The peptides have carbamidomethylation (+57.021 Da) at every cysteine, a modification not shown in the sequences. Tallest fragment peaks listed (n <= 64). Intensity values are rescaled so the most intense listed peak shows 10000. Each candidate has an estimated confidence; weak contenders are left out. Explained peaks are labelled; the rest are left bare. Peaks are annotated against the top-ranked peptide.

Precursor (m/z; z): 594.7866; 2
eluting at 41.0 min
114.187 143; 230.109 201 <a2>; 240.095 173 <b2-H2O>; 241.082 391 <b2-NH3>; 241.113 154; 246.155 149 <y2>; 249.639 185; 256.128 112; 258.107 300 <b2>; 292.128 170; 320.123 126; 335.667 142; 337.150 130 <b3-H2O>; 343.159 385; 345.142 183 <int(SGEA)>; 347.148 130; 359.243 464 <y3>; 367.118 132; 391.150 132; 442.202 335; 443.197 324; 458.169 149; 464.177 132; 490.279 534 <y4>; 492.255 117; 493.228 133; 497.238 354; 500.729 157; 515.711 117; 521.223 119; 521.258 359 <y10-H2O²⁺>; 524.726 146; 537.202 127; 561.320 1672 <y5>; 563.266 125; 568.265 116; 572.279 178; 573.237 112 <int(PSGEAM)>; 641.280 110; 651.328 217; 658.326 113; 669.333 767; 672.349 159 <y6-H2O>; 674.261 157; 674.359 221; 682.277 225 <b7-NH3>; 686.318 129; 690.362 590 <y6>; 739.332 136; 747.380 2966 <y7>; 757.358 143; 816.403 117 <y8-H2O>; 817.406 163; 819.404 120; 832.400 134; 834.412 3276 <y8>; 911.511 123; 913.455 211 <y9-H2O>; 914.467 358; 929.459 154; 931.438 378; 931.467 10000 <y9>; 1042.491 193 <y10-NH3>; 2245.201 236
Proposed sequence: EQPSGEAMIAR
Confidence in the match: 0.99
Modified residues: none; Calculated mass: 1187.5605 Da; Explained intensity: 73%; Bonds covered: 8 of 10; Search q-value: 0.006

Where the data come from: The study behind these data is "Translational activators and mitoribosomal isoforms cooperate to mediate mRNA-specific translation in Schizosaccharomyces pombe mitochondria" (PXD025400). The sample was obtained from Schizosaccharomyces pombe 927. Recorded for this sample: material: mitochondria; extract: anti-cMyc immunoprecipitate. Digestion enzyme: trypsin. Mass spectrometer used: timsTOF Pro.